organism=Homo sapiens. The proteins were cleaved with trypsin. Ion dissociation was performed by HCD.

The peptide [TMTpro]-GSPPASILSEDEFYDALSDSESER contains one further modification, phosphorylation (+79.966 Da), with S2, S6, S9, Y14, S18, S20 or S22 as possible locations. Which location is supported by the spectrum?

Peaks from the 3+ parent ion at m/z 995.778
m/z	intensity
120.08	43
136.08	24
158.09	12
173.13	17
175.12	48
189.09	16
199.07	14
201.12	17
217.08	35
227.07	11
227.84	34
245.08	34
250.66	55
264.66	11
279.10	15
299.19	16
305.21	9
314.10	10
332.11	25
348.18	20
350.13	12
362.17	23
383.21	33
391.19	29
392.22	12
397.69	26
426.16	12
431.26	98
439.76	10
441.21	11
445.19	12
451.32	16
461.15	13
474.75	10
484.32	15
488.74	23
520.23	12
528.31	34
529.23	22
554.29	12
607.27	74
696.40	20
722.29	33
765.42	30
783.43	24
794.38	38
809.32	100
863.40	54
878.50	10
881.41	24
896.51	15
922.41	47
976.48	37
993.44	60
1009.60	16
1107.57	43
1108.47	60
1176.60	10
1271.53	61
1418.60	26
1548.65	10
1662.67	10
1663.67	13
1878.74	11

What is seen for b2 at 529.23 and b5 at 794.38 fits S2 and does not fit S6. The site that agrees with b5 at 794.38, b6 at 881.41 and b8 at 1107.57 is S2 and not S9. The ions b5 at 794.38, b8 at 1107.57 and y11 at 1271.53 fit S2 and not Y14. Assigned site S2: [TMTpro]-GS[Phospho]PPASILSEDEFYDALSDSESER.

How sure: near certain, 99%
Fragment matches:
mz,ion
120.08,immonium F
136.08,immonium Y
158.09,y1-NH3
173.13,internal SI-CO
175.12,y1
189.09,internal SE-CO
199.07,internal SE-H2O
201.12,internal SI
217.08,internal SE
227.07,internal ED-H2O
245.08,internal ED
279.10,internal YD
305.21,cleaved tag
314.10,internal SED-H2O
332.11,internal SED
350.13,internal YDA
391.19,y3
426.16,internal FYD
431.26,b2-H3PO4
445.19,internal LSED
461.15,internal SEDE
520.23,y4
528.31,b3-H3PO4
529.23,b2
607.27,y5
696.40,b5-H3PO4
722.29,y6
783.43,b6-H3PO4
794.38,b5
809.32,y7
863.40,b6-H2O
881.41,b6
896.51,b7-H3PO4
922.41,y8
976.48,b7-H2O
993.44,y9
1009.60,b8-H3PO4
1107.57,b8
1108.47,y10
1176.60,b9-H2O
1271.53,y11
1418.60,y12
1662.67,y14
1663.67,y14 M+1
1878.74,y16